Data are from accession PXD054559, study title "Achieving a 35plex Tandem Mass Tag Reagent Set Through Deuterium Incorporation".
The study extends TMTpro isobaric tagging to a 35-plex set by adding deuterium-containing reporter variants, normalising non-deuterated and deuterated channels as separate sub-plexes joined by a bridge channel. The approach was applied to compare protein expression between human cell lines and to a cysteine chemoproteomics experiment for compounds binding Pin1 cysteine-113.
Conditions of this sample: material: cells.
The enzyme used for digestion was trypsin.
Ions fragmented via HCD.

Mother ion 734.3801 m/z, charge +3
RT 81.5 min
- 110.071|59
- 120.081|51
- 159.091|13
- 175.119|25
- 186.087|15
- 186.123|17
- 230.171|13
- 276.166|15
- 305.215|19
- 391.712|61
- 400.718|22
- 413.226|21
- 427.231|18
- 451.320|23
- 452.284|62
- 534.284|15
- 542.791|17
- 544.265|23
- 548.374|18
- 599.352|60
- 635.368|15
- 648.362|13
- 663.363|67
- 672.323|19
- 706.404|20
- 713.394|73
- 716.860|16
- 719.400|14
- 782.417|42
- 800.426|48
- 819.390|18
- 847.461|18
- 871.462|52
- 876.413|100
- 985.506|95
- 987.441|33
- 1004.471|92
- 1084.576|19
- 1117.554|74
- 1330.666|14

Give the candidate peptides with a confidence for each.
1. [TMTpro]-FFNSANVLQGFQMHTR	confident

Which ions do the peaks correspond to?
- 175.119: y1
- 276.166: y2
- 413.226: y3
- 544.265: y4
- 672.323: y5
- 819.390: y6
- 876.413: y7
- 1004.471: y8
- 1117.554: y9
- 1330.666: y11
- 452.284: b1
- 599.352: b2
- 713.394: b3
- 800.426: b4
- 871.462: b5
- 985.506: b6
- 1084.576: b7
- 987.441: y8-17
- 782.417: b4-18
- 186.087: int(AN)
- 110.071: imm(H)
- 120.081: imm(F)
- 305.215: tag ion